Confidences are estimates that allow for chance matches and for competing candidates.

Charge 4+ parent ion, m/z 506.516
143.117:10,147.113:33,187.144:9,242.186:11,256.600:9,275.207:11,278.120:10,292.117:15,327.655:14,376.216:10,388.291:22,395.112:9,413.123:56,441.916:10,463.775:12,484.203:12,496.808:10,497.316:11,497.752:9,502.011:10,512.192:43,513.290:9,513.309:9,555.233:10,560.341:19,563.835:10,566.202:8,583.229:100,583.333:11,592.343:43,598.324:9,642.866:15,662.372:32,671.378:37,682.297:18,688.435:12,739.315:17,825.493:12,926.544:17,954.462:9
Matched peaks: {"147.113": "y1", "275.207": "y2", "388.291": "y3", "560.341": "y5", "688.435": "y6", "825.493": "y7", "926.544": "y8", "463.775": "y8^2", "513.309": "y9^2", "563.835": "y10^2", "592.343": "y11^2", "642.866": "y12^2", "671.378": "y13^2", "583.333": "y17^3", "413.123": "b3", "512.192": "b4", "256.600": "b4^2", "583.229": "b5", "292.117": "b5^2", "682.297": "b6", "739.315": "b7", "662.372": "y13-H2O^2", "395.112": "b3-H2O", "484.203": "a4", "555.233": "a5", "502.011": "p-H2O^4", "242.186": "internal-IK"}
Best match: C(+57.02)DHVAVGTGTVTHKGDIKK, probability 99%
PTMs: carbamidomethylation on C1
Chemical formula: C85H143N27O28S
Theoretical neutral mass: 2022.0317 Da
Source protein: Geranylgeranyl diphosphate reductase, chloroplastic (CHLP, Q9CA67)
Protein positions: 271-289
Species: Arabidopsis thaliana
Stretches of unproven order: C1-D2, G15-D16

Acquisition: Sample organism: Arabidopsis thaliana.